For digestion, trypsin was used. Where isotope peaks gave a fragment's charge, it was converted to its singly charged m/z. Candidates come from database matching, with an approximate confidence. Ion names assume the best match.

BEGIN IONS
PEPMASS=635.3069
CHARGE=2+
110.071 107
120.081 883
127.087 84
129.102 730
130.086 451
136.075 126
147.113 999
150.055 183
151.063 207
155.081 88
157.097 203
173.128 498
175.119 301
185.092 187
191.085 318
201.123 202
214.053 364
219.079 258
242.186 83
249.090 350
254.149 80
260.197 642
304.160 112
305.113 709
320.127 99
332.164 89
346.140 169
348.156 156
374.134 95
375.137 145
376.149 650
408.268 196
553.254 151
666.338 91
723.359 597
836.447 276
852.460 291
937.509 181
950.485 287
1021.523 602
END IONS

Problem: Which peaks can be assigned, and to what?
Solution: 120.081 = imm(F) | 175.119 = y1 | 185.092 = b2-CH4SO | 249.090 = b2 | 320.127 = b3 | 553.254 = y4 | 666.338 = y5 | 723.359 = y6 | 836.447 = y7 | 950.485 = y8 | 1021.523 = y9

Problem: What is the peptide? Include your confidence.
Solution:
* TM[Oxidation]ANLGLC[Carbamidomethyl]AFR	99%

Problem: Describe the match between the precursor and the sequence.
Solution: m/z (calc) = 635.3076; error = -1.0 ppm.

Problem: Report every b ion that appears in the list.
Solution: b2 and b3.

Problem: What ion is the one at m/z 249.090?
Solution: m/z 249.090 is b2: the first 2 residues (TM), charge 1+.

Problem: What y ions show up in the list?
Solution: y1, y4, y5, y6, y7, y8 and y9.